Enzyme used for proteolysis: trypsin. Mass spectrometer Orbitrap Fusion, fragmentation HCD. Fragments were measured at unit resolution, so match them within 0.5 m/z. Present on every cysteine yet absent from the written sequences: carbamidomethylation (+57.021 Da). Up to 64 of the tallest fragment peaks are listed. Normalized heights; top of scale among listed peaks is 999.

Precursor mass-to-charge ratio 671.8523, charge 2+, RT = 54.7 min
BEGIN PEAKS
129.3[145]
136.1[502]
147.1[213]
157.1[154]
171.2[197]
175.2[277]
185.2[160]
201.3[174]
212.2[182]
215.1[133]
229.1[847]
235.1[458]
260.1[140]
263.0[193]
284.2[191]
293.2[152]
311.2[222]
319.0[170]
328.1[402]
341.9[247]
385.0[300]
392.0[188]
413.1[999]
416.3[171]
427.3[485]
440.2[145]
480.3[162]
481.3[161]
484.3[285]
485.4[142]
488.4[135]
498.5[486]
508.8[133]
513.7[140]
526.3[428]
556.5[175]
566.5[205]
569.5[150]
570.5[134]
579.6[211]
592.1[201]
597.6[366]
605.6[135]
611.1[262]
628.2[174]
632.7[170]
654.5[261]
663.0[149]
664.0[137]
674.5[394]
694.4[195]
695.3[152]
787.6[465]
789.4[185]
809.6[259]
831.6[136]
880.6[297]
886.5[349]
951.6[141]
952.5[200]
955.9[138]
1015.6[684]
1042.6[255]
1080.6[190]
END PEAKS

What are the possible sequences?
NNVEVLEEQLR
Conf.: almost certain, 99%

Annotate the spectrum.
175.2 y1; 416.3 y3; 674.5 y5; 787.6 y6; 886.5 y7; 1015.6 y8; 229.1 b2; 328.1 b3; 157.1 y1-18; 212.2 b2-17; 311.2 b3-17; 440.2 b4-17; 663.0 prec-18^2+

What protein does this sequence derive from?
TolC family outer membrane protein (KEC54_26850, A0AAX3WGI4), residues 204 to 214 (other genes whose proteins hold it: 2).

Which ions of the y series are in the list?
y1, y3, y5, y6, y7 and y8.